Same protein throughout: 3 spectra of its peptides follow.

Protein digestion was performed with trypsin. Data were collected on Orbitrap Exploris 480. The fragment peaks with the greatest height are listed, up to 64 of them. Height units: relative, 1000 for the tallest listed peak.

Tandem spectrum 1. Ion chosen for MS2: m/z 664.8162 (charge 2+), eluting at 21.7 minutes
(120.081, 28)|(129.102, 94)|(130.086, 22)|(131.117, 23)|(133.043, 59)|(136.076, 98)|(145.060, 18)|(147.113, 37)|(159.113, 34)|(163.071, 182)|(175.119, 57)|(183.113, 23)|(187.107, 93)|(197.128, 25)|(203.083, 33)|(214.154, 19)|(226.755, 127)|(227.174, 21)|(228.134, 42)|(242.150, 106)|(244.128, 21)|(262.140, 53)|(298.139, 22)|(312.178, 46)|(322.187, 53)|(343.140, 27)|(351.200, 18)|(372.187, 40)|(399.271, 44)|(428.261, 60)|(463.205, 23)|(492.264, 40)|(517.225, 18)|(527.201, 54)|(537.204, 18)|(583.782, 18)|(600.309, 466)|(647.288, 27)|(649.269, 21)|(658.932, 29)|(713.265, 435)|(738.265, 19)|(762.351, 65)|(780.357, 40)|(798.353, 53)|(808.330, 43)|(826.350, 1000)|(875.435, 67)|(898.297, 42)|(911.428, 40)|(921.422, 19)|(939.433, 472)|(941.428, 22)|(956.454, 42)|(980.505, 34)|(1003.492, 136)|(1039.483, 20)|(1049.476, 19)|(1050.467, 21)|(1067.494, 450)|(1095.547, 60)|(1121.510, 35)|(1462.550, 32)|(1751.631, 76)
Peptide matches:
- HGQGM(+15.99)GELLQVSG	99%
Fragment annotation:
m/z 826.350: b8
m/z 939.433: b9
m/z 1067.494: b10
m/z 713.265: b7
m/z 163.071: y2
m/z 1003.492: b10-CH4SO
m/z 242.150: int. LQ
m/z 187.107: int. VS
m/z 875.435: b9-CH4SO
m/z 762.351: b8-CH4SO
m/z 527.201: b5
m/z 798.353: a8
m/z 262.140: y3
m/z 228.134: int. QV
m/z 372.187: y4-H2O
m/z 159.113: int. VS-CO
m/z 463.205: b5-CH4SO
m/z 227.174: int. LL
m/z 244.128: y3-H2O
m/z 1050.467: b10-NH3
m/z 649.269: b7-CH4SO
m/z 921.422: b9-H2O
m/z 1049.476: b10-H2O
m/z 214.154: int. LQ-CO
m/z 583.782: b11 2+
m/z 145.060: y2-H2O

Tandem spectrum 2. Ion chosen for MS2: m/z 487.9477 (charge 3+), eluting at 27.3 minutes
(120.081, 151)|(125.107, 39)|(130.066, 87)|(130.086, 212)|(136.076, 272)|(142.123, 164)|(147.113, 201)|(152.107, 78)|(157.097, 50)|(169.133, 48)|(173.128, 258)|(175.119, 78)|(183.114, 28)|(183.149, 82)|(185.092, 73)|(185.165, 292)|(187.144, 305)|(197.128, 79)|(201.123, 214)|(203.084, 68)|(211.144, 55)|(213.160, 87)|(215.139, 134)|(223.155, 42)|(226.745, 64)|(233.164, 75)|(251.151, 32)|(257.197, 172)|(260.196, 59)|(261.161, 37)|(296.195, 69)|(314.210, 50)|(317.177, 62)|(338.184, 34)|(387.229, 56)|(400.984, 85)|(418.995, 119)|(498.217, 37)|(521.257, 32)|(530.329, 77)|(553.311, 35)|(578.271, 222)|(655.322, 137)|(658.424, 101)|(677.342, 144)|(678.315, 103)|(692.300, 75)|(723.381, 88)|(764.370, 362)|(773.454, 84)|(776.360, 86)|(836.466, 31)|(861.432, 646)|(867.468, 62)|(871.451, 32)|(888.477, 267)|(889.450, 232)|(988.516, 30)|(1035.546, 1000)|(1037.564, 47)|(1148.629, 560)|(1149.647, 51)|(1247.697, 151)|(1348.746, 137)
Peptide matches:
- LTVIFDDKGNVIK	99%
Fragment annotation:
m/z 1035.546: y9
m/z 1148.629: y10
m/z 187.144: a2
m/z 185.165: int. VI-CO
m/z 888.477: y8
m/z 173.128: int. TV-CO
m/z 201.123: int. TV
m/z 130.086: y1-NH3
m/z 147.113: y1
m/z 120.081: imm. F
m/z 1247.697: y11
m/z 1348.746: y12
m/z 215.139: b2
m/z 658.424: y6
m/z 213.160: int. VI
m/z 773.454: y7
m/z 197.128: b2-H2O
m/z 530.329: y5
m/z 233.164: int. IF-CO
m/z 296.195: b3-H2O
m/z 260.196: y2
m/z 387.229: y7 2+
m/z 314.210: b3
m/z 261.161: int. IF
m/z 871.451: y8-NH3
m/z 183.114: int. TV-H2O

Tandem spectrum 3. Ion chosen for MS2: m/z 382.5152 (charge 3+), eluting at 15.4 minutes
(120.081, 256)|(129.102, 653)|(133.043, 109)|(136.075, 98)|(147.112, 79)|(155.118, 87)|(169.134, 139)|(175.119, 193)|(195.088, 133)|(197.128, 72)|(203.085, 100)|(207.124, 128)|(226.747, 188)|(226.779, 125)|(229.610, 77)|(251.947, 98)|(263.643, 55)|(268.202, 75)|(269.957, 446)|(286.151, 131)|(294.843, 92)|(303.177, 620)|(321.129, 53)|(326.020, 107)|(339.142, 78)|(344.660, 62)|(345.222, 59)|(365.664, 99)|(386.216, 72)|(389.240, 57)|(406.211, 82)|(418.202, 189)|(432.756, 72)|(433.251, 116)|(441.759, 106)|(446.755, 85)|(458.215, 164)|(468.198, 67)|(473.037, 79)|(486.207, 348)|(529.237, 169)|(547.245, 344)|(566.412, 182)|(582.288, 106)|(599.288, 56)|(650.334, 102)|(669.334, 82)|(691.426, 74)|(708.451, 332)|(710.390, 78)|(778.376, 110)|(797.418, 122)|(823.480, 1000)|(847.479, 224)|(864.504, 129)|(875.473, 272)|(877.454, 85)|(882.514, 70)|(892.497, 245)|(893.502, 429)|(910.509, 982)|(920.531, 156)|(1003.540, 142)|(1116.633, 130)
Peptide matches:
- GHSGFLEDQR	99%
Fragment annotation:
m/z 303.177: y2
m/z 486.207: b5
m/z 547.245: y4
m/z 120.081: imm. F
m/z 175.119: y1
m/z 418.202: y3
m/z 529.237: y4-H2O
m/z 458.215: a5
m/z 195.088: b2
m/z 286.151: y2-NH3
m/z 339.142: b4
m/z 468.198: b5-H2O
m/z 599.288: b6
m/z 321.129: b4-H2O

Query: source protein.
Snake venom 5'-nucleotidase (A0A1L8D667, Bothrops atrox).

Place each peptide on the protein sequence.
GHSGFLEDQR (206-215), LTVIFDDKGNVIK (277-289), HGQGMGELLQVSG (430-442).

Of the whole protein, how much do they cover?
36 of 561 residues, which is 6%.